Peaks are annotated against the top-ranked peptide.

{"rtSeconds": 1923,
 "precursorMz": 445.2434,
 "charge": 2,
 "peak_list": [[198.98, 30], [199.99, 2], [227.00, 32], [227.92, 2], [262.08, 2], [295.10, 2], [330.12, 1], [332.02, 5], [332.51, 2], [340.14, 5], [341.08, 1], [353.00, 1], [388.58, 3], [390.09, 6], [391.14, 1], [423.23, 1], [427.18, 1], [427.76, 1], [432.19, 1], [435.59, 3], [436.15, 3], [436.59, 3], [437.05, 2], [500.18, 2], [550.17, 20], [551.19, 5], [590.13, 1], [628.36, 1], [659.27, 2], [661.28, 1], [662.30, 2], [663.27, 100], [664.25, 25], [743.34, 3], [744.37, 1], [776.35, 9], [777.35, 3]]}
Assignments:
262.08,y2 +DK
390.09,y4 +GA
550.17,y5 +C(cam)
663.27,y6 +L
332.02,y6(2+)
776.35,y7 +L
388.58,y7(2+)
227.00,b2 +LL
340.14,b3 +L
500.18,b4 +C(cam)
743.34,b7 +GAD
198.98,a2
436.15,p-18(2+)
391.14,y4 isotope
551.19,y5 isotope
664.25,y6 isotope
744.37,b7 isotope
777.35,y7 isotope
Assignment: LLLC(cam)GADK
Conf.: 99%
Mods: carbamidomethylation on C4; Chemical formula: C38H68N10O12S; Precursor mass error: -1.8 ppm; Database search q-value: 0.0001; Neutral mass: 888.472 Da; Stretches of unproven order: G5-A6

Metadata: The biological material was derived from Rhizobium cf. leguminosarum. Experimental condition: material: whole cell lysate; treatment: sulfoquinovose. Cleaved with trypsin. These are CID spectra acquired on LTQ Orbitrap Elite. Expect fragment mass errors of up to 0.5 m/z.